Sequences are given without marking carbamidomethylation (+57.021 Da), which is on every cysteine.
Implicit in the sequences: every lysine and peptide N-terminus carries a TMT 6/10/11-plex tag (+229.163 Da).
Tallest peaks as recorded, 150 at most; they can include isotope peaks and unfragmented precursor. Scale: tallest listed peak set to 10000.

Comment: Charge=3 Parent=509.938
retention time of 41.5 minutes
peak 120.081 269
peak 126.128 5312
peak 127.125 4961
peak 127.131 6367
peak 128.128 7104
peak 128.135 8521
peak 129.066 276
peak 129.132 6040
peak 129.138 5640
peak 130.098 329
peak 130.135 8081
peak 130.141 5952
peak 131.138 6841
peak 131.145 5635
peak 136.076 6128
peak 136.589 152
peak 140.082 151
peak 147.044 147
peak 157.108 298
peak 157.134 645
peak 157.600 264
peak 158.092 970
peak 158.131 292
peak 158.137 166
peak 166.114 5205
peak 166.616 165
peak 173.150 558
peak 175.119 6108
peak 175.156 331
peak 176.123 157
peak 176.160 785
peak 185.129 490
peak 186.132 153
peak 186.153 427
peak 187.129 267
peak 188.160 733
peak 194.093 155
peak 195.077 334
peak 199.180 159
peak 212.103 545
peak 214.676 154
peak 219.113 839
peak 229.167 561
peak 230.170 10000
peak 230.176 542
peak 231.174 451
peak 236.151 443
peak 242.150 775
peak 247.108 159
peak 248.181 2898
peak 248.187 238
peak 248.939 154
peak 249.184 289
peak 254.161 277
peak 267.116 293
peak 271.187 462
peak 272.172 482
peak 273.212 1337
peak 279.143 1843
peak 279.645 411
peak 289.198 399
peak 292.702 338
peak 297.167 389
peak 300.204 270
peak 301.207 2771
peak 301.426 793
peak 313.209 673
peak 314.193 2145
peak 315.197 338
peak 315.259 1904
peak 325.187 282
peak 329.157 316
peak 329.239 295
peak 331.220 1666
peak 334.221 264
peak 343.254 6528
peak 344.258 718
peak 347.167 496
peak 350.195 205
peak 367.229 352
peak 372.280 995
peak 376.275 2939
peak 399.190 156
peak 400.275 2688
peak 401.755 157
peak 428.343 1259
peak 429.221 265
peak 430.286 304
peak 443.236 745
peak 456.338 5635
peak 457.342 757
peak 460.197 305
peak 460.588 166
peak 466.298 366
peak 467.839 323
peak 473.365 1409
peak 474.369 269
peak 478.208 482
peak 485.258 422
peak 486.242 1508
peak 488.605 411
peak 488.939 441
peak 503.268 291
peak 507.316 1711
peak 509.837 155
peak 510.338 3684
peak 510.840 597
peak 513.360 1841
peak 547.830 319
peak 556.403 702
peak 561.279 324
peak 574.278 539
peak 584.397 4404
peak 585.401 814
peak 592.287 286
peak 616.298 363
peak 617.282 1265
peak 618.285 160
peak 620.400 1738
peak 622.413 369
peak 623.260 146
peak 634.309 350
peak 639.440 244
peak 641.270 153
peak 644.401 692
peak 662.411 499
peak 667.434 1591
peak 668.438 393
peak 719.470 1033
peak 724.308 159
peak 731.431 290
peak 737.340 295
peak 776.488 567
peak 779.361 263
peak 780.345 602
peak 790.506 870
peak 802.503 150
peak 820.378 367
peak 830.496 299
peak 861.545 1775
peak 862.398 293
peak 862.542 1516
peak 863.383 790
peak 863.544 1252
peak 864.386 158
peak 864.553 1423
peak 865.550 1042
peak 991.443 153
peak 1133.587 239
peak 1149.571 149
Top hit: LIQM(ox)YMGDRR
Match confidence: 0.99
Other contenders: none in contention
Theoretical neutral mass: 1526.7900 Da; Share of listed intensity explained: 69%; Bonds covered: 8 of 9; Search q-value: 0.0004; Precursor neutral mass: 1526.792 Da; Residues whose order the peaks leave open: G7-D8
Peak labels:
| m/z | ion |
|---|---|
| 126.128 | tag reporter |
| 127.125 | tag reporter |
| 127.131 | tag reporter |
| 128.128 | tag reporter |
| 128.135 | tag reporter |
| 129.132 | tag reporter |
| 129.138 | tag reporter |
| 130.135 | tag reporter |
| 130.141 | tag reporter |
| 131.138 | tag reporter |
| 131.145 | tag reporter |
| 136.076 | immonium Y |
| 157.108 | y1-18 |
| 157.600 | y2-17^2+ |
| 158.092 | y1-17 |
| 166.114 | y2^2+ |
| 166.616 | y2^2+ 13C |
| 175.119 | y1 |
| 176.123 | y1 13C |
| 230.170 | tag ion |
| 231.174 | tag ion 13C |
| 242.150 | int(IQ) |
| 313.209 | y2-18 |
| 314.193 | y2-17 |
| 315.197 | y2-17 13C |
| 315.259 | a1 |
| 329.157 | int(GDR) |
| 331.220 | y2 |
| 343.254 | b1 |
| 344.258 | b1 13C |
| 399.190 | y6^2+ |
| 428.343 | a2 |
| 429.221 | y3-17 |
| 456.338 | b2 |
| 457.342 | b2 13C |
| 460.197 | int(MGDR) |
| 485.258 | y4-18 |
| 486.242 | y4-17 |
| 488.605 | precursor-64^3+ |
| 488.939 | precursor-64^3+ 13C |
| 503.268 | y4 |
| 556.403 | a3 |
| 584.397 | b3 |
| 585.401 | b3 13C |
| 616.298 | y5-18 |
| 617.282 | y5-17 |
| 618.285 | y5-17 13C |
| 634.309 | y5 |
| 667.434 | b4-64 |
| 668.438 | b4-64 13C |
| 731.431 | b4 |
| 779.361 | y6-18 |
| 780.345 | y6-17 |
| 830.496 | b5-64 |
| 1133.587 | b8-64 |

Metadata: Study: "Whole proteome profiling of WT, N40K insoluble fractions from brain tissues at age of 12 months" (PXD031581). Sampled organism(s): Mus musculus. Conditions of this sample: run type: fraction series; material: hippocampus; time: 12 months of age; extract: RIPA-insoluble fraction (8 M urea, 2% SDS); tmt mix: wild type and N40K transgenic; fraction: 33. Digestion was done with trypsin. MS/MS on Q Exactive HF, fragmentation by HCD.